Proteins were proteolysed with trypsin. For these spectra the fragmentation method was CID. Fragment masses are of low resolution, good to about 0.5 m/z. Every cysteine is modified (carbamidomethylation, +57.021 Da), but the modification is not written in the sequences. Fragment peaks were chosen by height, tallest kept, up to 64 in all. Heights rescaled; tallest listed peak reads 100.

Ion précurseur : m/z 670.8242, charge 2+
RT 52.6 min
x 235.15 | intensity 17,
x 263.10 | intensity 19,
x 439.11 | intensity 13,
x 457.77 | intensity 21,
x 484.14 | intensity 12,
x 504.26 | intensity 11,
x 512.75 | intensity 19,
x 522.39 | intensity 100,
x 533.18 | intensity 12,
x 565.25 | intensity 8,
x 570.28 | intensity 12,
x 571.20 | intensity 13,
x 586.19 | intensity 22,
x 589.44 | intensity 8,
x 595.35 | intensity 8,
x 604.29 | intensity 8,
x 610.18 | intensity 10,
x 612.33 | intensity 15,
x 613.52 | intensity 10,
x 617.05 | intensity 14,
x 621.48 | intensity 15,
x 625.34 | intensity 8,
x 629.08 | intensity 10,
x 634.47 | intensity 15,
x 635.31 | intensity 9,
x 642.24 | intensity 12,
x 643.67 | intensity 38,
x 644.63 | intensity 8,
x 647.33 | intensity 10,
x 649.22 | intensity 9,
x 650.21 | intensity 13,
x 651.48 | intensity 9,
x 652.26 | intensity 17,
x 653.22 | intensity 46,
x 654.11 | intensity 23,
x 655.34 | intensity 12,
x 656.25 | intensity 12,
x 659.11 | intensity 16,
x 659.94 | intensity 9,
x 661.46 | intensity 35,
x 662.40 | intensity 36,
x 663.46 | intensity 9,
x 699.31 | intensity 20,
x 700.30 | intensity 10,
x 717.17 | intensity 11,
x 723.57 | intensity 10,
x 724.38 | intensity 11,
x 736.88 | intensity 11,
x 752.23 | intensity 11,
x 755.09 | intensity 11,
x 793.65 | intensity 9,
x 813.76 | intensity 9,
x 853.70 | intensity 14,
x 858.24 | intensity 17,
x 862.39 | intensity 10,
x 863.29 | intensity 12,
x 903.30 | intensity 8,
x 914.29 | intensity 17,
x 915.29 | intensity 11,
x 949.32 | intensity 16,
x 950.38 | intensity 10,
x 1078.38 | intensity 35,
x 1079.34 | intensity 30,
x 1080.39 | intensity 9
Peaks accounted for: 439.11 [y3], 586.19 [y4], 699.31 [y5], 862.39 [y6], 949.32 [y7], 1078.38 [y8], 263.10 [b2], 642.24 [b5], 235.15 [a2], 661.46 [prec-18^2], 700.30 [y5+i], 950.38 [y7+i], 1079.34 [y8+i]
Ranking: {"VYESYLFYEK": "secure"}
Mass error: +0.2 ppm; Bonds covered: 6 of 9; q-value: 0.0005; Order not shown by the fragments: V1-Y2, Y8-K10